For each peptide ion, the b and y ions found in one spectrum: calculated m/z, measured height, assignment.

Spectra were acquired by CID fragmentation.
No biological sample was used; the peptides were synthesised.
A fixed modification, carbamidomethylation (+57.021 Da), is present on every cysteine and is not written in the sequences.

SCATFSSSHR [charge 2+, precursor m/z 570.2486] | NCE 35
175.119|0.07 y1;
248.070|0.27 b2;
312.178|0.10 y2;
319.107|0.20 b3;
360.675|0.04 y6²⁺;
399.210|0.23 y3;
411.199|0.05 y7²⁺;
420.155|0.16 b4;
446.717|0.31 y8²⁺;
486.242|0.41 y4;
526.733|0.24 y9²⁺;
573.274|0.03 y5;
654.255|0.03 b6;
720.342|0.97 y6;
821.390|1.00 y7;
828.319|0.01 b8;
892.427|0.94 y8;
965.378|0.10 b9

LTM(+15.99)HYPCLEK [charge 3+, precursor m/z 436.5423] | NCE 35
147.113|0.07 y1;
215.139|0.13 b2;
276.155|0.02 y2;
323.665|0.63 y5²⁺;
331.652|0.11 b5²⁺;
362.174|0.02 b3;
380.178|0.09 b6²⁺;
389.239|0.07 y3;
405.197|0.26 y6²⁺;
460.194|0.04 b7²⁺;
473.726|0.13 y7²⁺;
499.233|0.15 b4;
516.736|0.07 b8²⁺;
547.244|0.72 y8²⁺;
549.270|0.11 y4;
581.257|0.11 b9²⁺;
597.768|1.00 y9²⁺;
646.323|0.63 y5;
662.297|0.07 b5;
759.349|0.09 b6;
809.386|0.07 y6;
946.445|0.02 y7

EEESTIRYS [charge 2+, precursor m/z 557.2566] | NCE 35
259.092|0.06 b2;
269.113|0.32 y2;
269.653|0.03 y4²⁺;
320.177|0.01 y5²⁺;
388.135|0.03 b3;
423.204|0.03 b7²⁺;
425.214|1.00 y3;
428.214|0.06 y7²⁺;
475.167|0.02 b4;
492.735|0.04 y8²⁺;
504.735|0.21 b8²⁺;
538.298|0.52 y4;
576.215|0.02 b5;
639.346|0.25 y5;
689.299|0.04 b6;
726.378|0.24 y6;
845.400|0.15 b7;
855.421|0.18 y7

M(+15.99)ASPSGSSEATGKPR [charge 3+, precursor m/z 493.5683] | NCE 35
219.080|0.22 b2;
272.172|0.01 y2;
306.112|0.09 b3;
315.190|0.02 y6²⁺;
423.227|0.03 y8²⁺;
457.288|0.08 y4;
466.743|0.04 y9²⁺;
538.770|0.04 y11²⁺;
558.336|0.02 y5;
587.297|1.00 y12²⁺;
604.267|0.01 b13²⁺;
629.373|0.01 y6;
630.813|0.59 y13²⁺;
666.331|0.08 y14²⁺

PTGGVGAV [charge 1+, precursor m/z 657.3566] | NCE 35
199.108|0.02 b2;
246.145|0.02 y3;
256.129|0.04 b3;
313.151|0.16 b4;
345.213|0.03 y4;
402.235|0.03 y5;
412.219|0.70 b5;
459.256|0.17 y6;
469.241|0.16 b6;
540.278|1.00 b7;
560.304|0.06 y7